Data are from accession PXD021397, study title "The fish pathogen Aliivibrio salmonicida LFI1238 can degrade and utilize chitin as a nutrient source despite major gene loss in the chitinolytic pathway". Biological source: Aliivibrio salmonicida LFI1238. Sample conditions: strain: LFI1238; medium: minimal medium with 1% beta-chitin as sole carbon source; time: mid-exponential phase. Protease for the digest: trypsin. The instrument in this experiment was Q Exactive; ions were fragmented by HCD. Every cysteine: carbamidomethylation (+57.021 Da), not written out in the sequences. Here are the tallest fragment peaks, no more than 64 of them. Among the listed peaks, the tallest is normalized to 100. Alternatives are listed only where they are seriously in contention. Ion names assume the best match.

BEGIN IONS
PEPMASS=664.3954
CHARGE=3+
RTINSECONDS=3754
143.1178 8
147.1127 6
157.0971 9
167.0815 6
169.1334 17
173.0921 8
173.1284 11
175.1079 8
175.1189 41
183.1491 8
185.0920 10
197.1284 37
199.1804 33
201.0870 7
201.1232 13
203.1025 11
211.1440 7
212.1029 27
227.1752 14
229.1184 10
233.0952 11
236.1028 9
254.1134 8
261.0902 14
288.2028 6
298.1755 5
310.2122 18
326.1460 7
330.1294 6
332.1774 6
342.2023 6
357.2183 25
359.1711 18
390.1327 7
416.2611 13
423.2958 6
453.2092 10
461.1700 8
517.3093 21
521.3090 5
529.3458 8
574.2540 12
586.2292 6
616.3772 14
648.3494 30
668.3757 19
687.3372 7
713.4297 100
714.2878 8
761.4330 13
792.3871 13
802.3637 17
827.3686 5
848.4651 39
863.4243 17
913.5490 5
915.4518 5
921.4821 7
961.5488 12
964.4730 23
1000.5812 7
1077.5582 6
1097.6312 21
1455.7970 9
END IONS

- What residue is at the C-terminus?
  R, arginine.

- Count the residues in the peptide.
  Residue count: 18.

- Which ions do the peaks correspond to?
  713.4297 -> y6, 175.1189 -> y1, 199.1804 -> a2, 357.2183 -> y6^2+, 1097.6312 -> y10, 668.3757 -> PVIPNF internal, 359.1711 -> PNF internal, 310.2122 -> IPV internal, 616.3772 -> y5, 227.1752 -> b2, 416.2611 -> y3, 1455.7970 -> y13, 529.3458 -> y4, 1000.5812 -> y9, 423.2958 -> b4, 913.5490 -> y8, 521.3090 -> PVIPN internal, 298.1755 -> SIP internal

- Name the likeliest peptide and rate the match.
  1. IIPVIPNFPSSIPSILQR, probability 99%

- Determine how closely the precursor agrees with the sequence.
  Calculation gives m/z 664.3945, hence an error of +1.4 ppm.

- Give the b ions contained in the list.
  b2 and b4.

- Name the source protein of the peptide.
  Single-stranded-DNA-specific exonuclease RecJ (recJ, B6EMX0), residues 8 to 25.